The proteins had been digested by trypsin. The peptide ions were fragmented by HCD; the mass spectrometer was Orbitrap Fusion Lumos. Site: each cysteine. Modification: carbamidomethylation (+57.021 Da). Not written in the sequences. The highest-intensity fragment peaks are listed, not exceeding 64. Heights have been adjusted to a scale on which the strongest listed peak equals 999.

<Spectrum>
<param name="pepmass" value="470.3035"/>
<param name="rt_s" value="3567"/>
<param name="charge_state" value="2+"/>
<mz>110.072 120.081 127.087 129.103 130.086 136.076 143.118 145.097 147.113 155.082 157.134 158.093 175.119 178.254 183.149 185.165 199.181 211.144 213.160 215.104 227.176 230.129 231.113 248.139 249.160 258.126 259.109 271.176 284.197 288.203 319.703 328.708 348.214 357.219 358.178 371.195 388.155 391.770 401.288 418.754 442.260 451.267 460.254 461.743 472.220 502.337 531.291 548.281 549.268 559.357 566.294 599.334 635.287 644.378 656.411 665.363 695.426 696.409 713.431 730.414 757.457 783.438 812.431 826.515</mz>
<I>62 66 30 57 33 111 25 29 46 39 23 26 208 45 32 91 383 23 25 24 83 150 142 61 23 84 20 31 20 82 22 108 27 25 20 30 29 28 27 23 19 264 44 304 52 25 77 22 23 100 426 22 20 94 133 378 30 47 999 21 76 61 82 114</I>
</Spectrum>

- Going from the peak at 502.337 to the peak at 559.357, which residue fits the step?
  The observed gap, 57.020, agrees with the residue mass of glycine (G), 57.021.

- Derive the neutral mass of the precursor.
  With 1.00728 as the proton mass, (m/z − 1.00728) × 2 = 938.592 Da.

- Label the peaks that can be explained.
  175.119 y1 +R | 288.203 y2 +L | 401.288 y3 +L | 502.337 y4 +T | 559.357 y5 +G | 656.411 y6 +P | 328.708 y6^2+ | 713.431 y7 +G | 357.219 y7^2+ | 826.515 y8 +I | 227.176 b2 +II | 284.197 b3 +G | 158.093 y1-NH3 | 271.176 y2-NH3 | 319.703 y6-H2O^2+ | 695.426 y7-H2O | 696.409 y7-NH3 | 348.214 y7-H2O^2+ | 199.181 a2 | 127.087 internal-GP-CO | 155.082 internal-GP

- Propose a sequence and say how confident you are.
  IIGPGTLLR
P(correct): 99%
Likely co-fragmented peptide: VLTTTHLLAGLDR [z=3] - 213.160 b2 | 460.254 y4 | 531.291 y5 | 644.378 y6 | 757.457 y7